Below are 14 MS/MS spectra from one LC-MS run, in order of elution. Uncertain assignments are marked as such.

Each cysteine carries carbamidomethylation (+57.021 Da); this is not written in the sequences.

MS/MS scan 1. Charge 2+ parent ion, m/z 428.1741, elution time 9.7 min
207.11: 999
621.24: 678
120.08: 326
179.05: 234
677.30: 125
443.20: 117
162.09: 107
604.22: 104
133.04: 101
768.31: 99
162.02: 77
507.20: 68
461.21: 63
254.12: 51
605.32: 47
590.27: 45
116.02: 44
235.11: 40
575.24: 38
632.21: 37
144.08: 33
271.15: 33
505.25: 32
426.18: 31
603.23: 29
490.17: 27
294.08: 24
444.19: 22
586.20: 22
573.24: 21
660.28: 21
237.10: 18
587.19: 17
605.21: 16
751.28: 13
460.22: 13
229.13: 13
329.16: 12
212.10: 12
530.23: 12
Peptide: SFNRGDC (confidence 99%)
Chemical formula: C33H50N12O13S
Precursor error: -0.5 ppm
Order not fixed by the main ion series: none
Ions assigned: imm(F) = 120.08; imm(C(cam)) = 133.04; y1 = 179.05; a2 = 207.11; b2 = 235.11; NR internal = 271.15; y2 = 294.08; RGD internal = 329.16; NRGD internal = 443.20; y4-17 = 490.17; b4 = 505.25; y4 = 507.20; y5-18 = 603.23; y5-17 = 604.22; y5 = 621.24; b6-17 = 660.28; b6 = 677.30; y6-17 = 751.28; y6 = 768.31

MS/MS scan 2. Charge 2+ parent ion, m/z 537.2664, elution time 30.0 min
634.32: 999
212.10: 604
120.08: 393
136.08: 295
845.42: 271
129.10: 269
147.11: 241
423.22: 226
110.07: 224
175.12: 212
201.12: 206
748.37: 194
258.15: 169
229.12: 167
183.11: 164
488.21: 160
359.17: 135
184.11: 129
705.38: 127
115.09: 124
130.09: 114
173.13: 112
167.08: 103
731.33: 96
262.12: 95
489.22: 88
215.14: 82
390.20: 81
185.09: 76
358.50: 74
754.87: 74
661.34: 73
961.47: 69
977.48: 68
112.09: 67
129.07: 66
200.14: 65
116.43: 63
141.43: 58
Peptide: IDPNPNFEK (confidence 99%)
Chemical formula: C48H72N12O16
Precursor error: -0.6 ppm
Organism: Homo sapiens
Order not fixed by the main ion series: I1-D2, P5-N6, F7-E8
Ions assigned: imm(F) = 120.08; y1-18 = 129.10; y1-17 = 130.09; y1 = 147.11; PN-28 internal = 184.11; a2 = 201.12; PN internal = 212.10; b2 = 229.12; y2-18 = 258.15; NF internal = 262.12; PNF internal = 359.17; y3 = 423.22; PNFE internal = 488.21; y5 = 634.32; y6-17 = 731.33; y6 = 748.37; y7 = 845.42

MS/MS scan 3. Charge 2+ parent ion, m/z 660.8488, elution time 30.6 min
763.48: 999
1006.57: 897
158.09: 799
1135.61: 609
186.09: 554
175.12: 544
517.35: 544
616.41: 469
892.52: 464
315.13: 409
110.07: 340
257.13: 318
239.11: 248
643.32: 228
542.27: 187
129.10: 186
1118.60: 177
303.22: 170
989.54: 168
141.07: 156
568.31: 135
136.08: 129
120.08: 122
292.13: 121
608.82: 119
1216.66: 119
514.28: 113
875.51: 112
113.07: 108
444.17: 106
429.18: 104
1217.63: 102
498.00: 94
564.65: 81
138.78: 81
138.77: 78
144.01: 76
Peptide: (carb)-AAEEVEAKFKR (confidence 80%)
Ions assigned: imm(F) = 120.08; a2 = 158.09; y1 = 175.12; b2 = 186.09; y2 = 303.22; b3 = 315.13; b4 = 444.17; y9^2 = 568.31; y8-17 = 989.54; y8 = 1006.57; y9-17 = 1118.60; y9 = 1135.61

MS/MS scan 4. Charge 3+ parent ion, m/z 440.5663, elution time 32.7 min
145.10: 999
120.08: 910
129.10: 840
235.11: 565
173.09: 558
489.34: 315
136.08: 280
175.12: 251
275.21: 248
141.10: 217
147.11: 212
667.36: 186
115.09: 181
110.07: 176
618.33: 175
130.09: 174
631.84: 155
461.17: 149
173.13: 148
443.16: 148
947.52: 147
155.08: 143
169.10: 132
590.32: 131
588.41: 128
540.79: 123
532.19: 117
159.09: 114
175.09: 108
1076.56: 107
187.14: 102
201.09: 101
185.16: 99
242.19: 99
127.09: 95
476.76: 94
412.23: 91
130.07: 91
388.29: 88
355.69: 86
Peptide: TAAEN(-nh3)DFVTLKK (confidence 70%)
Ions assigned: imm(F) = 120.08; y1-18 = 129.10; y1-17 = 130.09; a2 = 145.10; y1 = 147.11; b2-18 = 155.08; b2 = 173.09; AE internal = 201.09; LK internal = 242.19; y2 = 275.21; y3 = 388.29; y4 = 489.34; y5 = 588.41; y8 = 947.52; y9 = 1076.56

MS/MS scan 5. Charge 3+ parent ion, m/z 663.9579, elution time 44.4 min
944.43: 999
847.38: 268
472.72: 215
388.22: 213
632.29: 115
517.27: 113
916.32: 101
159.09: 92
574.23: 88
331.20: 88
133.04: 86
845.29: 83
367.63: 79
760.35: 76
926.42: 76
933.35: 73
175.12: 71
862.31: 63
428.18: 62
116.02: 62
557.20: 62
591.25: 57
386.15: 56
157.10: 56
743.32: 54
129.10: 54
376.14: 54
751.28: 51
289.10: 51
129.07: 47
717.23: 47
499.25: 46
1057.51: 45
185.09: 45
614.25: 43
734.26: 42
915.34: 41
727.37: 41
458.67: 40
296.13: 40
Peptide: WN(deam)NTGCQALPSQDEGPSK (confidence 60%) or WNN(deam)TGCQALPSQDEGPSK (confidence 35%)
Organism: Homo sapiens
Ions assigned (best match): y1-18 = 129.10; imm(C(cam)) = 133.04; y3-18^2 = 157.10; imm(W) = 159.09; PS internal = 185.09; CQ internal = 289.10; y3 = 331.20; y4 = 388.22; y9^2 = 472.72; y5-18 = 499.25; b5-17 = 557.20; b5 = 574.23; y6 = 632.29; b6-17 = 717.23; b6 = 734.26; y7-17 = 743.32; y7 = 760.35; b7-17 = 845.29; y8 = 847.38; b7 = 862.31; b8-18 = 915.34; b8-17 = 916.32; y9-18 = 926.42; b8 = 933.35; y9 = 944.43; y10 = 1057.51

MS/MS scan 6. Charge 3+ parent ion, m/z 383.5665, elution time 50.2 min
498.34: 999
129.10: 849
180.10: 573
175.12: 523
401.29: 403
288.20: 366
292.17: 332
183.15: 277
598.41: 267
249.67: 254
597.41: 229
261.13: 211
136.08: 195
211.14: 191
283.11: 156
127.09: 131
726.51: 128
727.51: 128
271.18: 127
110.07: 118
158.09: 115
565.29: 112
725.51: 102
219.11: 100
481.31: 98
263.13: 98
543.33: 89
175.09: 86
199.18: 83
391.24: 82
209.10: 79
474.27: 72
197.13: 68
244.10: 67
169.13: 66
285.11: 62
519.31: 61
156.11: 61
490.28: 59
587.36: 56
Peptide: IM(ox)YKVPLIR (confidence 99%)
Chemical formula: C54H93N13O12S
Precursor error: -0.9 ppm
Order not fixed by the main ion series: I1-M2
Ions assigned: imm(Y) = 136.08; y1-17 = 158.09; y1 = 175.12; PL-28 internal = 183.15; b2-64 = 197.13; PL internal = 211.14; y4^2 = 249.67; b2 = 261.13; y2-17 = 271.18; y2 = 288.20; YK internal = 292.17; y3 = 401.29; y4-17 = 481.31; y4 = 498.34; y5 = 597.41; y6 = 725.51

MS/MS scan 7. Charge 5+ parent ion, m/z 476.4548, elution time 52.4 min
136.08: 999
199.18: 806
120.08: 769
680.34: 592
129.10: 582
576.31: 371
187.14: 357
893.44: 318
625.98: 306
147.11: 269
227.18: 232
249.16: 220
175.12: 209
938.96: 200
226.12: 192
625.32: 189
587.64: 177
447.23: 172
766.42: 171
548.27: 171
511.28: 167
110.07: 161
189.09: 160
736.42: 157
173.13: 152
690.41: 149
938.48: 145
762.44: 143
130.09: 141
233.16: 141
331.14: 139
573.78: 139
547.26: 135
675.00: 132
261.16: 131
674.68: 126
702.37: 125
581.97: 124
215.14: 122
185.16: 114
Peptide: LLIYDN(deam)NKRPSGIPDRFSGSK (confidence 45%) or LLIYDNN(deam)KRPSGIPDRFSGSK (confidence 45%)
Organism: Homo sapiens
Ions assigned (best match): imm(F) = 120.08; y1-18 = 129.10; y1-17 = 130.09; imm(Y) = 136.08; y1 = 147.11; a2 = 199.18; b2 = 227.18; y8^2 = 447.23; y14^3 = 511.28; y16^3 = 587.64; y17^3 = 625.98; y18^3 = 680.34; y13^2 = 702.37; y14^2 = 766.42; y8 = 893.44; y17^2 = 938.48

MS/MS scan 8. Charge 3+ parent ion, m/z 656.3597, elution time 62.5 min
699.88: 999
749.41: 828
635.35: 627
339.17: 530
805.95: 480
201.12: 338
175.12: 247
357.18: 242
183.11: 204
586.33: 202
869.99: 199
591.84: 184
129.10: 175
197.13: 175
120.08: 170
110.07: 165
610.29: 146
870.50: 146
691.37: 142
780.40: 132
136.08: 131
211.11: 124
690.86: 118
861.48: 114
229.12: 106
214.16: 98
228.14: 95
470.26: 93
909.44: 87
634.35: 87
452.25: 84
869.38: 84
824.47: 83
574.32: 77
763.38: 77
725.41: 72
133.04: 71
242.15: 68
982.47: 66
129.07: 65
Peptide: Q(deam)VQLVQ(deam)SGGGVVQPGRSLR (confidence 90%)
Chemical formula: C83H143N27O28
Precursor error: -1.2 ppm
Organism: Homo sapiens
Order not fixed by the main ion series: Q1-V2, G8-L18
Ions assigned: y1 = 175.12; a2 = 201.12; b2-18 = 211.11; QL-28 internal = 214.16; VQ internal = 228.14; b2 = 229.12; QL internal = 242.15; b3-18 = 339.17; b3 = 357.18; b4-18 = 452.25; b4 = 470.26; y12^2 = 591.84; y13^2 = 635.35; y14^2 = 699.88; y15^2 = 749.41; y16^2 = 805.95; y17-17^2 = 861.48; y17^2 = 869.99

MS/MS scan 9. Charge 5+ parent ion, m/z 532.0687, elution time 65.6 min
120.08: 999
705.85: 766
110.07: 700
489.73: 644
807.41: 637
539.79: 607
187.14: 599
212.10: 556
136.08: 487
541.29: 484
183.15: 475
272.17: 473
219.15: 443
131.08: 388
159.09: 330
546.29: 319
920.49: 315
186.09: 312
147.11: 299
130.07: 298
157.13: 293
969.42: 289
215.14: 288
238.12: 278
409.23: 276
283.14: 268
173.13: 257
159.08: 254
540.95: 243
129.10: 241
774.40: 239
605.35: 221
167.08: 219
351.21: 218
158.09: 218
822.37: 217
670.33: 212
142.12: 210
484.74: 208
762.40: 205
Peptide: LTNAVAHVDDM(ox)PNALSALSDLHAHK (confidence 85%) or LTNAVAHVDDMP(ox)NALSALSDLHAHK (confidence 5%)
Chemical formula: C113H182N34O38S
Precursor error: -0.1 ppm
Organism: Homo sapiens
Order not fixed by the main ion series: L1-T2, N3-L15, S16-A17, S19-D20, L21-H24
Ions assigned (best match): imm(H) = 110.07; y1-18 = 129.10; y1 = 147.11; a2 = 187.14; b2 = 215.14; PNA internal = 283.14; y10^2 = 539.79; y5 = 605.35; y7 = 807.41; y8 = 920.49

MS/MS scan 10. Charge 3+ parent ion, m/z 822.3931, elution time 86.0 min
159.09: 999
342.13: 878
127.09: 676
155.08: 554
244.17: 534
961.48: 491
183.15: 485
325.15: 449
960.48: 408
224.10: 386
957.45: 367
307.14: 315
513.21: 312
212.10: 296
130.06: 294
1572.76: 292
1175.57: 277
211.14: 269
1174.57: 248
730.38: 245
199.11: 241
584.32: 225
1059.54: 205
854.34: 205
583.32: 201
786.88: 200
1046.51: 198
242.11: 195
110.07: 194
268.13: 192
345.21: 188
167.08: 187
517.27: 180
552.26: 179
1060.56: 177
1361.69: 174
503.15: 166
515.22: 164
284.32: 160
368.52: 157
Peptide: GPSTPLPEDPNWN(deam)VTEFHTTPK (confidence 85%) or GPSTPLPEDPN(deam)WNVTEFHTTPK (confidence 5%)
Chemical formula: C111H161N27O37
Precursor error: +1.1 ppm
Organism: Homo sapiens
Order not fixed by the main ion series: G1-P2, T4-W12, T15-E16, H18-T19, P21-K22
Ions assigned (best match): imm(H) = 110.07; a2 = 127.09; b2 = 155.08; imm(W) = 159.09; PL-28 internal = 183.15; TP internal = 199.11; PL internal = 211.14; PN internal = 212.10; b3-18 = 224.10; b3 = 242.11; y2 = 244.17; b4-18 = 325.15; PED internal = 342.13; y3 = 345.21; DPNW internal = 513.21; NWN(deam)V internal = 515.22; PLPED internal = 552.26; y5 = 583.32; y6 = 730.38; y8 = 960.48; y8 isotope = 961.48; y9 = 1059.54; y10 = 1174.57; y10 isotope = 1175.57

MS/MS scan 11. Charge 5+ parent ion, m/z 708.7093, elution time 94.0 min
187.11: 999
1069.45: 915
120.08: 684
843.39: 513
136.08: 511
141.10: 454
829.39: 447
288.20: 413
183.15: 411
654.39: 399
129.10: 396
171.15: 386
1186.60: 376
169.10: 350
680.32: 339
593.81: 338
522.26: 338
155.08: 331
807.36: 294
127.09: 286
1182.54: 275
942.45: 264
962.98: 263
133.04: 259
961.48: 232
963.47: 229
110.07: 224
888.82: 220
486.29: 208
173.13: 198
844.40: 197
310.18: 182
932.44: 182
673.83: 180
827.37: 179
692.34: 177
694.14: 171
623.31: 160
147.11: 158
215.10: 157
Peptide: N(deam)VSECSHDCVLTSEGPLCFCPEGSVLERDGK (confidence 60%)
Ions assigned: imm(H) = 110.07; imm(F) = 120.08; y1-18 = 129.10; imm(C(cam)) = 133.04; y1 = 147.11; a2 = 187.11; b2 = 215.10; y11^2 = 593.81; y12^2 = 673.83; y14^2 = 827.37; y16^2 = 932.44; y11 = 1186.60

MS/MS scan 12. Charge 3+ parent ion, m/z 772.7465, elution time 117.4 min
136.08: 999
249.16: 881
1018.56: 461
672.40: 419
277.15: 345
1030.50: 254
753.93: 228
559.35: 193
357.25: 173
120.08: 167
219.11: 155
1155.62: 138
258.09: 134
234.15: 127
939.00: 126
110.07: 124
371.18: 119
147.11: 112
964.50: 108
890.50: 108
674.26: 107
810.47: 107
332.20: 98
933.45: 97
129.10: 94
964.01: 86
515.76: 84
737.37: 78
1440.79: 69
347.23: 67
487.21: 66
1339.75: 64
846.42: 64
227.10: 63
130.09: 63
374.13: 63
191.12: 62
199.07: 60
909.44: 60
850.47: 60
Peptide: LYLGSN(deam)NLTALHPALFQN(deam)LSK (confidence 40%) or LYLGSNN(deam)LTALHPALFQN(deam)LSK (confidence 40%) or LYLGSN(deam)NLTALHPALFQ(deam)NLSK (confidence 5%) or LYLGSNN(deam)LTALHPALFQ(deam)NLSK (confidence 5%)
Organism: Homo sapiens
Ions assigned (best match): imm(H) = 110.07; imm(F) = 120.08; y1-18 = 129.10; y1-17 = 130.09; imm(Y) = 136.08; y1 = 147.11; y2 = 234.15; a2 = 249.16; b2 = 277.15; ALF internal = 332.20; y3 = 347.23; GSN(deam)N internal = 374.13; y7 = 850.47; y18^2 = 964.01; y9 = 1018.56; y10 = 1155.62; y12 = 1339.75; y13 = 1440.79

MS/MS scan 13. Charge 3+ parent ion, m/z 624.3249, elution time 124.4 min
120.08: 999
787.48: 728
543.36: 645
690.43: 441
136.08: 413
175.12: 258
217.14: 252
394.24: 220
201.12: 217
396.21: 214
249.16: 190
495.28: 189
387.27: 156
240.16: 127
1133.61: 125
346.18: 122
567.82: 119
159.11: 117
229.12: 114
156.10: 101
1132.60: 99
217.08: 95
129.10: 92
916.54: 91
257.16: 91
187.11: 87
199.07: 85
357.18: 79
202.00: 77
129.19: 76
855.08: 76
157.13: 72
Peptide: LYSVEFSEEPFGVIVR (confidence 90%)
Chemical formula: C88H131N19O26
Precursor error: +0.9 ppm
Organism: Homo sapiens
Order not fixed by the main ion series: L1-F6, S7-E9, G12-V13, I14-V15
Ions assigned: imm(F) = 120.08; imm(Y) = 136.08; SV-28 internal = 159.11; y1 = 175.12; SV internal = 187.11; SE-18 internal = 199.07; VE-28 internal = 201.12; SE internal = 217.08; VE internal = 229.12; a2 = 249.16; y2-17 = 257.16; b3-18 = 346.18; y3 = 387.27; y7^2 = 394.24; y5 = 543.36; y6 = 690.43; y7 = 787.48; y10 = 1132.60; y10 isotope = 1133.61

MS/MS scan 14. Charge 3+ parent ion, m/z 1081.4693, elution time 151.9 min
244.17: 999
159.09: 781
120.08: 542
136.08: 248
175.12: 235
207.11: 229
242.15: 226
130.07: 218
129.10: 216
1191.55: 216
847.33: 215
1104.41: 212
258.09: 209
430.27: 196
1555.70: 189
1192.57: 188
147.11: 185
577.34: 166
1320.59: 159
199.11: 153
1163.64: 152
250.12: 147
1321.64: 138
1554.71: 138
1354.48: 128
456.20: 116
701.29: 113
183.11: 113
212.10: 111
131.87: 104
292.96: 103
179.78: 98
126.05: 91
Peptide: LQNN(deam)SCEPCPTSWLSFEGSCYFFSVPK (confidence 45%) or LQN(deam)NSCEPCPTSWLSFEGSCYFFSVPK (confidence 45%)
Organism: Homo sapiens
Ions assigned (best match): imm(F) = 120.08; y1-18 = 129.10; imm(Y) = 136.08; y1 = 147.11; imm(W) = 159.09; PT internal = 199.11; b2 = 242.15; y2 = 244.17; PC internal = 258.09; y4 = 430.27; b7 = 847.33; b9 = 1104.41; y10 = 1191.55; y11 = 1320.59

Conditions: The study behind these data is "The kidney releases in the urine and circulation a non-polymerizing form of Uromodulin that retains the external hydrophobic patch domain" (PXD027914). Source species: Homo sapiens. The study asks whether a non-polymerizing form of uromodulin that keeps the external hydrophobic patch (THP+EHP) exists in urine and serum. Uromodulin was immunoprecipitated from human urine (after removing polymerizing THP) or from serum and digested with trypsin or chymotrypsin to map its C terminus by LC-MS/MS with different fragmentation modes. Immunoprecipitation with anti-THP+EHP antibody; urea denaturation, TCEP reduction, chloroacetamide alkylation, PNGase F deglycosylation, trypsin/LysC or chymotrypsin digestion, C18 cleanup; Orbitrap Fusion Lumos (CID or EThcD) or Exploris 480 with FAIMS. Conditions of this sample: material: urine; method: Orbitrap Exploris 480, FAIMS 3 compensation voltages, 180 min gradient. The protein sample was treated with trypsin for digestion. Fragmentation = HCD.